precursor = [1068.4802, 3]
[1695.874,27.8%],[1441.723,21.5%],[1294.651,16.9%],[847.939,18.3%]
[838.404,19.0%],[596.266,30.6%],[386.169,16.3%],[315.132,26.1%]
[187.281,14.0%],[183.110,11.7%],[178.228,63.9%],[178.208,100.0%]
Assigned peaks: y5 = 596.266, y6 = 838.404, y10 = 1294.651, y11 = 1441.723, y14^2 = 847.939, b3 = 315.132, b4 = 386.169
Best match: [Acetyl]-TGNAGEWC[Carbamidomethyl]LM[Oxidation]ESDPGVFTELIK[GG]GFGC[Carbamidomethyl]R (0.90)
Modifications: acetylation on the N-terminus, carbamidomethylation on C8, oxidation on M10, a diglycine remnant of ubiquitin on K22 and carbamidomethylation on C26
Molecular formula: C137H207N37O46S3
Error: +0.9 ppm
Matched intensity: 41%
Cleavages seen: 7 of 26
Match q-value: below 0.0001
Protein: Ubiquitin carboxyl-terminal hydrolase isozyme L5 (UCHL5, Q9Y5K5)
Neutral mass: 3202.419 Da

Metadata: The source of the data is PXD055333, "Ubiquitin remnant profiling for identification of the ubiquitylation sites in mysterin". organism=Homo sapiens. Conditions of this sample: strain: HEK293T; material: cells; genotype: mysterin RING finger and ATPase mutant (H4014N/K2426A/K2775A) overexpression; extract: K-ε-GG ubiquitin remnant peptide enrichment. The digestion used trypsin. Peptides were fragmented with HCD and the spectra were recorded on Orbitrap Fusion Lumos.